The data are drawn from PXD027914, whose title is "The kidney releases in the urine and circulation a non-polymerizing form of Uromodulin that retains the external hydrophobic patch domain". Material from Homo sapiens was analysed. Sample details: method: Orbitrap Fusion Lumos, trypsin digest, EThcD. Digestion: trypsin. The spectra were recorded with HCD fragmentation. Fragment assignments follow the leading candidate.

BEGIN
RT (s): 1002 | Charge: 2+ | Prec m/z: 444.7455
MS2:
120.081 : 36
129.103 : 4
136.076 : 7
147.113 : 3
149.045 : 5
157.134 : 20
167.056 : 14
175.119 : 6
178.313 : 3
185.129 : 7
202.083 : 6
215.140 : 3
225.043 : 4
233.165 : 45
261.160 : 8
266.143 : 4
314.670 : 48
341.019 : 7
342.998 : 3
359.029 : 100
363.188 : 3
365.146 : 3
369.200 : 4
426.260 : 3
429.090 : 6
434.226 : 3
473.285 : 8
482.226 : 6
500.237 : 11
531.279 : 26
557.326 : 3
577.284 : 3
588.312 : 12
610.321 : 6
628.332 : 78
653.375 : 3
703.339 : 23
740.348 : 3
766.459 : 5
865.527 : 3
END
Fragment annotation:
* 147.113 = y1
* 363.188 = y3
* 434.226 = y4
* 531.279 = y5
* 266.143 = y5^2+
* 628.332 = y6
* 314.670 = y6^2+
* 261.160 = b2
* 129.103 = y1-18
* 610.321 = y6-18
* 233.165 = a2
* 482.226 = int PPASE
* 120.081 = imm. F
Proposed sequence: FLPPASEK (prob. 0.99)
PTMs: none
Formula: C42H65N9O12
Calculated mass: 887.4753 Da
Explained intensity: 49%
Bonds covered: 5 of 7
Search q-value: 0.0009
Cleavage: one end was not made by the enzyme
Order not shown by the fragments: F1-L2, S6-E7